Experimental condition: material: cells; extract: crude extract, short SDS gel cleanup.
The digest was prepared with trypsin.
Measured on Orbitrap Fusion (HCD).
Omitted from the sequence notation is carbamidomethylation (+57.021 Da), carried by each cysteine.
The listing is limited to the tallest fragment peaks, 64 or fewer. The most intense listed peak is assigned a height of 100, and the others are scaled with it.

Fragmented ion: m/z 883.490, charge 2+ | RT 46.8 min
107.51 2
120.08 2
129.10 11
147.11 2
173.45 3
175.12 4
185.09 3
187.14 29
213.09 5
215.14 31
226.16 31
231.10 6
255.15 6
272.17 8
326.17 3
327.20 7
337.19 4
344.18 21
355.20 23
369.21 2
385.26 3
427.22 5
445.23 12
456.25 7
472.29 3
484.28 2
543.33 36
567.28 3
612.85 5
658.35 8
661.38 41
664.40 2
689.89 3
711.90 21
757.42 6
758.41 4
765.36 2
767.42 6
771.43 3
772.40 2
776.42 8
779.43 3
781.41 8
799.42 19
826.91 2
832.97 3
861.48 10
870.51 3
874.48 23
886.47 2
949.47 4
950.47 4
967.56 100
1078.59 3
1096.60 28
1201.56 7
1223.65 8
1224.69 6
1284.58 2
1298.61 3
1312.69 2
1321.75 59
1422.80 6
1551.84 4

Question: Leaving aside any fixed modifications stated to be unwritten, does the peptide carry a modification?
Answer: Modifications to report: none.

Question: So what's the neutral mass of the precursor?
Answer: Multiplying (m/z − 1.00728) by 2 gives a neutral mass of 1764.965 Da.

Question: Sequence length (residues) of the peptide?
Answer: It has 16 residues.

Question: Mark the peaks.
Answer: y1 = 175.12 | y2 = 272.17 | y3 = 385.26 | y4 = 472.29 | y5 = 543.33 | y6 = 658.35 | y7 = 757.42 | y8 = 870.51 | y9 = 967.56 | y9 2+ = 484.28 | y10 = 1096.60 | y11 = 1224.69 | y11 2+ = 612.85 | y12 = 1321.75 | y12 2+ = 661.38 | y13 = 1422.80 | y13 2+ = 711.90 | y14 = 1551.84 | y14 2+ = 776.42 | y15 2+ = 832.97 | b2 = 215.14 | b3 = 344.18 | b4 = 445.23 | b7 = 799.42 | b11 = 1223.65 | y2-NH3 = 255.15 | y10-H2O = 1078.59 | y14-H2O 2+ = 767.42 | b3-H2O = 326.17 | b4-H2O = 427.22 | b7-H2O = 781.41 | a2 = 187.14 | a7 = 771.43 | precursor-H2O 2+ = 874.48 | internal ET-H2O = 213.09 | internal PK = 226.16 | internal ET = 231.10 | internal TPK = 327.20 | internal PKE-H2O = 337.19 | internal PKE = 355.20 | internal ASLP = 369.21 | internal ETPK = 456.25 | internal PKEPIV = 664.40

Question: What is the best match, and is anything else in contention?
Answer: TLETPKEPIVDASLPR
Posterior probability: 99%
Other candidates: n/a

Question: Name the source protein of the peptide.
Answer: Fibronectin domain-containing lipoprotein (SMUL_0845, A0AA86AM29, Sulfurospirillum multivorans), residues 8 to 23.

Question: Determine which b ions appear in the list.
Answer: b2, b3, b4, b7 and b11.

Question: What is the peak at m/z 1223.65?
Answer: The peak at m/z 1223.65 is the ion b11, which here means the first 11 residues (TLETPKEPIVD), charge 1+.

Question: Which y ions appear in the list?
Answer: y1, y2, y3, y4, y5, y6, y7, y8, y9, y10, y11, y12, y13, y14 and y15.